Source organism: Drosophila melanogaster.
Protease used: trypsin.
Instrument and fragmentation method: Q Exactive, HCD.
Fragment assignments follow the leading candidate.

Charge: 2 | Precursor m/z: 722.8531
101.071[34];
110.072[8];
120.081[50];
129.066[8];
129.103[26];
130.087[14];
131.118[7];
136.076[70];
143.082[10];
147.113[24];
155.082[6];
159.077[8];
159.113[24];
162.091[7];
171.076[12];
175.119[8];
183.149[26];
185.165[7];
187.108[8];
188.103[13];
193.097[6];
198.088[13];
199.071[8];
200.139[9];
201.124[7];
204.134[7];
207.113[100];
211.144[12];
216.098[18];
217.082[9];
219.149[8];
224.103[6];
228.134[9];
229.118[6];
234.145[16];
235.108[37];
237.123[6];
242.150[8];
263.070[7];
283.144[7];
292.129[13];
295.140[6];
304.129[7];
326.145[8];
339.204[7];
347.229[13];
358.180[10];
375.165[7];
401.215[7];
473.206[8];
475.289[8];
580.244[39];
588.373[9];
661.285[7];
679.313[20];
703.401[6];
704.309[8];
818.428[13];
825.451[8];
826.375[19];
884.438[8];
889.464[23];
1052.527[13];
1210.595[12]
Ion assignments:
| m/z | ion |
|---|---|
| 147.113 | y1+ |
| 347.229 | y3+ |
| 475.289 | y4+ |
| 588.373 | y5+ |
| 703.401 | y6+ |
| 818.428 | y7+ |
| 889.464 | y8+ |
| 1052.527 | y9+ |
| 1210.595 | y11+ |
| 235.108 | b2+ |
| 292.129 | b3+ |
| 129.103 | y1-H2O+ |
| 130.087 | y1-NH3+ |
| 375.165 | b4-H2O+ |
| 207.113 | a2+ |
| 159.077 | int. GT |
| 188.103 | int. QS-CO |
| 198.088 | int. QS-H2O |
| 201.124 | int. SI |
| 216.098 | int. QS |
| 229.118 | int. DL |
| 242.150 | int. LQ |
| 101.071 | Q immonium |
| 120.081 | F immonium |
| 136.076 | Y immonium |
Matches:
#1 SFGTYADDLQSIK: 0.99
Formula: C64H97N15O23; Calculated mass: 1443.6882 Da; Intensity explained: 58%; Measured neutral mass: 1443.692 Da; Order not fixed by the main ion series: S1-F2, S11-I12